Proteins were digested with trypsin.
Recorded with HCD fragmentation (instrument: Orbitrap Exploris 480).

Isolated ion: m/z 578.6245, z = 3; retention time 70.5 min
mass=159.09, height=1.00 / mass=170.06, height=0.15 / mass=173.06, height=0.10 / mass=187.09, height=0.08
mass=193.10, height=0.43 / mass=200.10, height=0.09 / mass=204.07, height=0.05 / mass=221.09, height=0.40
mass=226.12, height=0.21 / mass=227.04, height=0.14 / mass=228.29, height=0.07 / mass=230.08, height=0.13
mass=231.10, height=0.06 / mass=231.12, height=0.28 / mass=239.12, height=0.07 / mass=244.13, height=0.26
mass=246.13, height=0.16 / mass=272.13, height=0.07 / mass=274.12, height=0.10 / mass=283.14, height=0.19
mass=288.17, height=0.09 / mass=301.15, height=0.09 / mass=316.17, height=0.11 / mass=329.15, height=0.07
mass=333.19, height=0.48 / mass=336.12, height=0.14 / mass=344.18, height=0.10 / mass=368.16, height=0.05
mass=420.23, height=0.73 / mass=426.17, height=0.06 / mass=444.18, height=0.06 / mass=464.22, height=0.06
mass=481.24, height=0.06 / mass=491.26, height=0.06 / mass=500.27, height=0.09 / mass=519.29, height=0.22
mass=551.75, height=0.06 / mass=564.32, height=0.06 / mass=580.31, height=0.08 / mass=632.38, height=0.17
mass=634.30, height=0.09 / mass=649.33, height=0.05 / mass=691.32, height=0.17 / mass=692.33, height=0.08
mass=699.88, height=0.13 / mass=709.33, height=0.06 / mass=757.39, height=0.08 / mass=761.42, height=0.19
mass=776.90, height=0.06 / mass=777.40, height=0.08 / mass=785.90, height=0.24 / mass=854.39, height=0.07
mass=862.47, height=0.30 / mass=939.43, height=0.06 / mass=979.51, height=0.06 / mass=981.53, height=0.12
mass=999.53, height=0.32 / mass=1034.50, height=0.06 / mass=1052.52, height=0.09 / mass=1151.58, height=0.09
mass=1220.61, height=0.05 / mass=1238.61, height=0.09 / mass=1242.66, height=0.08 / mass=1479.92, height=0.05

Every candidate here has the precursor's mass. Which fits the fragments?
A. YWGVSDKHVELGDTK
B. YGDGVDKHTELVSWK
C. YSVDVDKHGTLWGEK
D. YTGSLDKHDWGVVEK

Candidate B. b and y ions matched: 1 for A, 16 for B, 1 for C and 1 for D.

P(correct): 0.99
Fragment annotation: 159.09 (imm W); 173.06 (int GD); 193.10 (a2); 221.09 (b2); 230.08 (int GDG); 231.10 (int TE); 239.12 (int HT); 244.13 (int DK); 246.13 (int SW-28); 272.13 (int DGV); 274.12 (int SW); 316.17 (y2-17); 329.15 (int GDGV); 333.19 (y2); 336.12 (b3); 344.18 (int TEL); 368.16 (int HTE); 420.23 (y3); 481.24 (int HTEL); 500.27 (y8^2); 519.29 (y4); 551.75 (b10^2); 564.32 (y9^2); 632.38 (y5); 692.33 (b13-18^2); 699.88 (y12^2); 757.39 (y13^2); 761.42 (y6); 776.90 (y14-18^2); 777.40 (y14-18^2 M+1); 785.90 (y14^2); 862.47 (y7); 981.53 (y8-18); 999.53 (y8); 1242.66 (y10)